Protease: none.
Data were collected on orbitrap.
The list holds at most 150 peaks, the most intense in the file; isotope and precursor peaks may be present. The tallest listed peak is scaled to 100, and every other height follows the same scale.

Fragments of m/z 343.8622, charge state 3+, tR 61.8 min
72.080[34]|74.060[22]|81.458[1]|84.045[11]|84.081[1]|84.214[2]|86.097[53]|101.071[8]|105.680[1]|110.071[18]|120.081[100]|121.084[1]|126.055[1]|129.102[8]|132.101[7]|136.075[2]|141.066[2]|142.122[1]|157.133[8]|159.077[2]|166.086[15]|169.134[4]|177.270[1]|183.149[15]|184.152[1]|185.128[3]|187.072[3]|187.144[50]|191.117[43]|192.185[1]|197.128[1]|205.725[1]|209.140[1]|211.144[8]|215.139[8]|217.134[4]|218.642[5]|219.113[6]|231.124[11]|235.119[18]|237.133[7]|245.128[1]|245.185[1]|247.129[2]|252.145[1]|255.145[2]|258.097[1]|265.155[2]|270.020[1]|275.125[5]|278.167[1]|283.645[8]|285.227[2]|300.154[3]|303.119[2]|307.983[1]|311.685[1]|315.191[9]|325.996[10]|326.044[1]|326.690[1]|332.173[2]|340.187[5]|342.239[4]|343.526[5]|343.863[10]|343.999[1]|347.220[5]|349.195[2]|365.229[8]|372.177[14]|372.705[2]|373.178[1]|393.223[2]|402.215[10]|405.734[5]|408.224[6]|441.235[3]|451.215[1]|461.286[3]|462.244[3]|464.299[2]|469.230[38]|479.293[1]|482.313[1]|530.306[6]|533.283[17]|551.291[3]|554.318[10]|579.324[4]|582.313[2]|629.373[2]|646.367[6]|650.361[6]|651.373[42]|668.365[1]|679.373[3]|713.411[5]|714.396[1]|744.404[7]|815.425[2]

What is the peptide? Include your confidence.
TLADVKHVF
Match probability: 0.99

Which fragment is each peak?
72.08: imm. V, 74.06: a1, 84.08: imm. K-NH3, 86.10: imm. L/I, 110.07: imm. H, 120.08: imm. F, 121.08: imm. F iso1, 157.13: int LA-CO, 159.08: int AD-CO, 166.09: y1, 185.13: int LA, 187.07: int AD, 187.14: a2, 197.13: b2-H2O, 209.14: int HV-CO, 215.14: b2, 237.13: int HV, 265.16: y2, 300.15: int LAD, 315.19: y5++, 343.86: prec+++, 365.23: int VKH, 372.71: y6++, 402.22: y3, 408.22: y7++, 464.30: int VKHV, 530.31: y4, 629.37: y5, 744.40: y6

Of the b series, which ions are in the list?
b2.

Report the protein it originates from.
E3 ubiquitin-protein ligase RNF213 (RNF213, Q63HN8), residues 1053 to 1061.

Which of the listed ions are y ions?
y1, y2, y3, y4, y5, y6 and y7.